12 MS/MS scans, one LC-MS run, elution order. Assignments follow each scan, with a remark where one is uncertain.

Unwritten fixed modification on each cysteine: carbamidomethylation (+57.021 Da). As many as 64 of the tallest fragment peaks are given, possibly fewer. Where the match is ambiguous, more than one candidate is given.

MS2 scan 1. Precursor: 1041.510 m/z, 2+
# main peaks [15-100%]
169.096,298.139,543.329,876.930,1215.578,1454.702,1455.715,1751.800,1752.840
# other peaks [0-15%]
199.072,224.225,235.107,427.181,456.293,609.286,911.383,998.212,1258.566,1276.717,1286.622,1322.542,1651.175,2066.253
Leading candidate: ESLPAEPAAEEDEGISPLAR isolated at M+1
Match confidence: 0.90
Organism: Pseudoramibacter alactolyticus | Measured neutral mass: 2081.005 Da (M+1 peak)
Ion assignments:
- 456.293: y4+
- 543.329: y5+
- 1215.578: y11+
- 1286.622: y12+
- 1454.702: y14+
- 199.072: b2-H2O+
- 609.286: b6-H2O+
- 298.139: int PAE
- 1455.715: y14+ iso1

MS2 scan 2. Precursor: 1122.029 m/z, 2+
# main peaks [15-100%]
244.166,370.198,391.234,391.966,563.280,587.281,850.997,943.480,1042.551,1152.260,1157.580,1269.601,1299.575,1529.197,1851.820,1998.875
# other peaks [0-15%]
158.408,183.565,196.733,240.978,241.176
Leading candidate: TVRDDSGLVVDYETEGDFPK isolated at M+1
Match confidence: 0.90
Organism: Pseudoramibacter alactolyticus | Measured neutral mass: 2242.043 Da (M+1 peak)
Ion assignments:
- 244.166: y2+
- 391.234: y3+
- 563.280: y5+
- 1299.575: y11+
- 587.281: b5+
- 943.480: b9+
- 1042.551: b10+
- 1157.580: b11+
- 1851.820: b17+
- 1998.875: b18+

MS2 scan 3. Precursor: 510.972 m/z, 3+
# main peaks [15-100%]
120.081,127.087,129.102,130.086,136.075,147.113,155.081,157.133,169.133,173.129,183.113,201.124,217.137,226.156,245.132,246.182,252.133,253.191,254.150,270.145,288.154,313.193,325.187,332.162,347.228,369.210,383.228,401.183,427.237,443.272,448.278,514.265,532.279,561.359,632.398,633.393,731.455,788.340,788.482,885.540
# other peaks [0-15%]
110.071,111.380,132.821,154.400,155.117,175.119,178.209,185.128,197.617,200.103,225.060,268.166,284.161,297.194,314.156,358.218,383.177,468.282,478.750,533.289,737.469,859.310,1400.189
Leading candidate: IMLSSLPGVAITTVK isolated at M+1
Match confidence: 0.99
Organism: Pseudoramibacter alactolyticus | Measured neutral mass: 1529.894 Da (M+1 peak)
Ion assignments:
- 147.113: y1+
- 246.182: y2+
- 347.228: y3+
- 448.278: y4+
- 561.359: y5+
- 632.398: y6+
- 731.455: y7+
- 788.482: y8+
- 885.540: y9+
- 443.272: y9++
- 245.132: b2+
- 358.218: b3+
- 532.279: b5+
- 129.102: y1-H2O+
- 130.086: y1-NH3+
- 427.237: b4-H2O+
- 514.265: b5-H2O+
- 217.137: a2+
- 127.087: int PG-CO
- 155.081: int PG
- 157.133: int AI-CO
- 173.129: int LS-CO
- 183.113: int LS-H2O
- 185.128: int AI
- 201.124: int LS
- 254.150: int PGV
- 268.166: int LPG
- 270.145: int LSS-H2O
- 288.154: int LSS
- 325.187: int PGVA
- 332.162: int MLS

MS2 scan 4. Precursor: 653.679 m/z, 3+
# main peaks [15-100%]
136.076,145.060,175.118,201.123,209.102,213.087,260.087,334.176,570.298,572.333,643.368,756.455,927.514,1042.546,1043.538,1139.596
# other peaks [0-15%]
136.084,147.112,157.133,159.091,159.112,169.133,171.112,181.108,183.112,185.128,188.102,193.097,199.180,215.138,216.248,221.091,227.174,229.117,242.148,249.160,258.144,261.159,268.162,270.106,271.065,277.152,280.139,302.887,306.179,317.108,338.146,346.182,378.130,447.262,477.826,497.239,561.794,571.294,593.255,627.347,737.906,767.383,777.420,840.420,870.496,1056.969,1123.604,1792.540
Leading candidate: SGDLGYILPDGNIAFLHR isolated at M+1
Match confidence: 0.99
Organism: Pseudoramibacter alactolyticus | Measured neutral mass: 1958.015 Da (M+1 peak)
Ion assignments:
- 175.118: y1+
- 572.333: y4+
- 643.368: y5+
- 756.455: y6+
- 870.496: y7+
- 927.514: y8+
- 1042.546: y9+
- 1139.596: y10+
- 570.298: y10++
- 145.060: b2+
- 260.087: b3+
- 593.255: b6+
- 561.794: y10-NH3++
- 157.133: int IA-CO
- 171.112: int LG
- 185.128: int IA
- 193.097: int GY-CO
- 199.180: int IL-CO
- 201.123: int DL-CO
- 213.087: int PD
- 221.091: int GY
- 227.174: int IL
- 229.117: int DL
- 249.160: int YI-CO
- 261.159: int FL
- 270.106: int PDG
- 277.152: int YI
- 334.176: int LGY
- 447.262: int LGYI
- 136.076: immonium Y

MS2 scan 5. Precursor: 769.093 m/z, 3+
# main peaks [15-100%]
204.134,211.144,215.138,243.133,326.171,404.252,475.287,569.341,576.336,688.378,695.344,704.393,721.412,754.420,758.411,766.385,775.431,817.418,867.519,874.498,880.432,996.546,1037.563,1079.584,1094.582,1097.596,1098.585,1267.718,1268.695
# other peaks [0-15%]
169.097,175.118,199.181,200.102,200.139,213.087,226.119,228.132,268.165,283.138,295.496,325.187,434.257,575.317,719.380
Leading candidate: IRDALANLETLGYVAQTASIGK isolated at M+1
Match confidence: 0.99
Organism: Pseudoramibacter alactolyticus | Measured neutral mass: 2304.257 Da (M+1 peak)
Ion assignments:
- 204.134: y2+
- 404.252: y4+
- 475.287: y5+
- 576.336: y6+
- 704.393: y7+
- 775.431: y8+
- 874.498: y9+
- 1037.563: y10+
- 1094.582: y11+
- 719.380: y14++
- 569.341: b5+
- 754.420: b7+
- 434.257: b8++
- 996.546: b9+
- 1097.596: b10+
- 1079.584: b21++
- 758.411: y8-NH3+
- 200.102: int AQ
- 200.139: int NL-CO
- 215.138: int TL
- 228.132: int NL
- 243.133: int LE

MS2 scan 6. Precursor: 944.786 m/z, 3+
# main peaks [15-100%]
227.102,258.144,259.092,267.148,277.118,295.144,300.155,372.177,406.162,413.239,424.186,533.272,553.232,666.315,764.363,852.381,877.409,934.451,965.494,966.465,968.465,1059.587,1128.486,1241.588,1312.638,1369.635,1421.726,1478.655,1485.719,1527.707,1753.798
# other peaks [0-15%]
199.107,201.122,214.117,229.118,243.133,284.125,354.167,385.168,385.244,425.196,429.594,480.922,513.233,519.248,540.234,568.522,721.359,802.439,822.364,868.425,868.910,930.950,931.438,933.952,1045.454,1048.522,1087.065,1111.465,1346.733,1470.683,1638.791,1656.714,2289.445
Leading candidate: FFEELADILPEGTGALCPSHEEIEK isolated at M+1
Match confidence: 0.99
Organism: Pseudoramibacter alactolyticus | Measured neutral mass: 2831.336 Da (M+1 peak)
Ion assignments:
- 968.465: y8+
- 1128.486: y9+
- 1241.588: y10+
- 1312.638: y11+
- 1369.635: y12+
- 1470.683: y13+
- 1527.707: y14+
- 764.363: y14++
- 1753.798: y16+
- 877.409: y16++
- 933.952: y17++
- 295.144: b2+
- 424.186: b3+
- 553.232: b4+
- 666.315: b5+
- 852.381: b7+
- 258.144: y2-H2O+
- 1111.465: y9-NH3+
- 868.910: y16-NH3++
- 267.148: a2+
- 199.107: int PE-CO
- 201.122: int DI-CO
- 227.102: int PE
- 229.118: int DI
- 243.133: int EL
- 259.092: int EE
- 277.118: int FE
- 284.125: int PEG
- 300.155: int LAD
- 354.167: int EEL-H2O
- 372.177: int EEL
- 406.162: int FEE
- 413.239: int LADI
- 513.233: int PEGTGA
- 519.248: int FEEL
- 934.451: y17++ iso1

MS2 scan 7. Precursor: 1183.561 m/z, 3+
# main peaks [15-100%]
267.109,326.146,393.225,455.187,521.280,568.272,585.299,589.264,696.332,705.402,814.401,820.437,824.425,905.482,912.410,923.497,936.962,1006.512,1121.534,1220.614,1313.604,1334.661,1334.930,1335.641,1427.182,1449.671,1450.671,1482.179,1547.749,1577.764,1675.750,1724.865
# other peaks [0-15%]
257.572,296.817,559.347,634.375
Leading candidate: TSHEIQKVEVMDYDFFKDNVDWDAIQAFR isolated at M+2
Match confidence: 0.95
Also possible: TSHEIQKVEVMDYDFFKDN(+0.98)VDWDAIQAFR isolated at M+1 (0.05)
A deamidated peptide is hard to tell from a heavier isotope of the unmodified one.
Organism: Pseudoramibacter alactolyticus | Measured neutral mass: 3547.661 Da (M+2 peak)
Ion assignments for the first candidate:
- 393.225: y3+
- 521.280: y4+
- 634.375: y5+
- 705.402: y6+
- 820.437: y7+
- 1006.512: y8+
- 1121.534: y9+
- 1220.614: y10+
- 1334.661: y11+
- 1449.671: y12+
- 1577.764: y13+
- 1724.865: y14+
- 326.146: b3+
- 455.187: b4+
- 568.272: b5+
- 696.332: b6+
- 824.425: b7+
- 923.497: b8+
- 1675.750: b14+
- 905.482: b8-H2O+
- 267.109: int HE
- 1450.671: y12+ iso1

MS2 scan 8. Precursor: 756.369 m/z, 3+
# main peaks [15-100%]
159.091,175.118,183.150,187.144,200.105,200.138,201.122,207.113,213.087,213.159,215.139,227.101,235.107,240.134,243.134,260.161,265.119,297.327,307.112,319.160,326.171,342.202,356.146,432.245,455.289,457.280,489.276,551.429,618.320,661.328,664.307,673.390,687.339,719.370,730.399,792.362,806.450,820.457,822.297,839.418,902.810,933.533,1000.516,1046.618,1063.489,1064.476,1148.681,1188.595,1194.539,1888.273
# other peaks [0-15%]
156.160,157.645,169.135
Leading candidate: LEVLVPEEYMGDVMGDINSR isolated at M+1
Match confidence: 0.90
Organism: Pseudoramibacter alactolyticus | Measured neutral mass: 2266.085 Da (M+1 peak)
Ion assignments:
- 175.118: y1+
- 489.276: y4+
- 661.328: y6+
- 792.362: y7+
- 1063.489: y10+
- 1194.539: y11+
- 243.134: b2+
- 342.202: b3+
- 455.289: b4+
- 215.139: a2+
- 326.171: int VPE
- 356.146: int PEE

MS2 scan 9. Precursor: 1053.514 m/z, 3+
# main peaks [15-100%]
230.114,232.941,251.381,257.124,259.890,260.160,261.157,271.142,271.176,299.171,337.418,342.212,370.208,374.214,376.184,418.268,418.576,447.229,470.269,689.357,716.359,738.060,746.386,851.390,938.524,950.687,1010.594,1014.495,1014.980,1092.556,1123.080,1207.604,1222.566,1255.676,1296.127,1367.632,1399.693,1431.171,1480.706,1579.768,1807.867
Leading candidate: GAGIAQAFAQTDGYEVVLCDIKQEFADGGK
Match confidence: 0.90
Organism: Pseudoramibacter alactolyticus | Measured neutral mass: 3157.520 Da
Ion assignments:
- 261.157: y3+
- 376.184: y4+
- 851.390: y8+
- 1092.556: y10+
- 1207.604: y11+
- 1367.632: y12+
- 1480.706: y13+
- 1807.867: y16+
- 1014.495: y18++
- 299.171: b4+
- 370.208: b5+
- 716.359: b8+
- 1579.768: b16+
- 271.176: a4+
- 342.212: a5+
- 230.114: int QT
- 271.142: int AQA

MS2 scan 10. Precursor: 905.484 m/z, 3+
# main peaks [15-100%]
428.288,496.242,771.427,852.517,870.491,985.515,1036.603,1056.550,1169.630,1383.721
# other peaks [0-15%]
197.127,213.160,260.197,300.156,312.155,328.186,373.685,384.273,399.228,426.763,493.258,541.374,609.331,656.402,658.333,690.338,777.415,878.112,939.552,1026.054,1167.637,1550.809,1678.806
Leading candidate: NKGVQMLVDAIVDYMPSPVDIPAIK isolated at M+1
Match confidence: 0.99
Organism: Pseudoramibacter alactolyticus | Measured neutral mass: 2713.430 Da (M+1 peak)
Ion assignments:
- 260.197: y2+
- 428.288: y4+
- 541.374: y5+
- 656.402: y6+
- 852.517: y8+
- 426.763: y8++
- 939.552: y9+
- 1036.603: y10+
- 1167.637: y11+
- 399.228: b4+
- 658.333: b6+
- 771.427: b7+
- 870.491: b8+
- 985.515: b9+
- 493.258: b9++
- 1056.550: b10+
- 1169.630: b11+
- 1383.721: b13+
- 197.127: int PV
- 213.160: int LV
- 300.156: int DAI
- 312.155: int PVD
- 328.186: int LVD
- 496.242: int PSPVD

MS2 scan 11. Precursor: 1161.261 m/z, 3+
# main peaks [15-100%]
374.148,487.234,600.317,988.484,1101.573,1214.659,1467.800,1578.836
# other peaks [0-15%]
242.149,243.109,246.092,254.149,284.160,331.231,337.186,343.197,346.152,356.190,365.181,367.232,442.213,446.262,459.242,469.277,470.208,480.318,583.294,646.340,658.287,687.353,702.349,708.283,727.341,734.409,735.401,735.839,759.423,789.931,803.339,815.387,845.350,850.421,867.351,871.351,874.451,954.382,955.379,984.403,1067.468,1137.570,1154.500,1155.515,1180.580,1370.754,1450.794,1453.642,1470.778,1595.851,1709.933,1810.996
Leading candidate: MNQIISYDLDNYTVTIQPGVLLNDLAEDALK isolated at M+2
Match confidence: 0.90
Organism: Pseudoramibacter alactolyticus | Measured neutral mass: 3480.761 Da (M+2 peak)
Ion assignments:
- 331.231: y3+
- 446.262: y4+
- 646.340: y6+
- 759.423: y7+
- 874.451: y8+
- 988.484: y9+
- 1101.573: y10+
- 1214.659: y11+
- 1370.754: y13+
- 1467.800: y14+
- 734.409: y14++
- 1595.851: y15+
- 246.092: b2+
- 374.148: b3+
- 487.234: b4+
- 600.317: b5+
- 687.353: b6+
- 850.421: b7+
- 1450.794: y14-NH3+
- 1578.836: y15-NH3+
- 789.931: y15-NH3++
- 470.208: b4-NH3+
- 583.294: b5-NH3+
- 1453.642: b12-NH3+
- 346.152: a3+
- 242.149: int QI
- 243.109: int NQ
- 254.149: int PGV
- 343.197: int TIQ
- 356.190: int NQI
- 367.232: int PGVL
- 469.277: int NQII
- 480.318: int PGVLL

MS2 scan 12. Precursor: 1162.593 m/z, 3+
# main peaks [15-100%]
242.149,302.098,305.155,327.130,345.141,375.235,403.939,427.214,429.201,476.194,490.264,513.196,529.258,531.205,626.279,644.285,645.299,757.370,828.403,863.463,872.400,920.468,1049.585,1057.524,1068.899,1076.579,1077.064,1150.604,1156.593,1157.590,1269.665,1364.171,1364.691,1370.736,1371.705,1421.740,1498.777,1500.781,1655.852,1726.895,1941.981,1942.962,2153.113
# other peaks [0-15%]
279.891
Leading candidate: DADTGALLAEIDFPITDAGVQ(+0.98)TIVHTLTDDSLR isolated at M+1
Match confidence: 0.70
Also possible: DADTGALLAEIDFPITDAGVQTIVHTLTDDSLR isolated at M+2 (0.20)
A deamidated peptide is hard to tell from a heavier isotope of the unmodified one.
Organism: Pseudoramibacter alactolyticus | Measured neutral mass: 3484.757 Da (M+1 peak)
Ion assignments for the first candidate:
- 375.235: y3+
- 490.264: y4+
- 920.468: y8+
- 1057.524: y9+
- 529.258: y9++
- 1156.593: y10+
- 1269.665: y11+
- 1370.736: y12+
- 1655.852: y15+
- 1726.895: y16+
- 1942.962: y18+
- 2153.113: y20+
- 1077.064: y20++
- 1150.604: y21++
- 1364.691: y25++
- 302.098: b3+
- 531.205: b6+
- 644.285: b7+
- 757.370: b8+
- 828.403: b9+
- 513.196: b6-H2O+
- 626.279: b7-H2O+
- 242.149: int GAL
- 345.141: int ADTG
- 1157.590: y10+ iso1

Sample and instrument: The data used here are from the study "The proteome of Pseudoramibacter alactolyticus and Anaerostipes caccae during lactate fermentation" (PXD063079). The study covers Anaerostipes caccae and Pseudoramibacter alactolyticus. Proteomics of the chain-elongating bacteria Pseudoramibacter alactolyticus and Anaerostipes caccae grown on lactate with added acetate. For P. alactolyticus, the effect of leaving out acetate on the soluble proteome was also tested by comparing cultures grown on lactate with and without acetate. Sample details: material: cells; time: mid-exponential phase. Cleavage enzyme: trypsin. Run on Q Exactive, fragmented with HCD.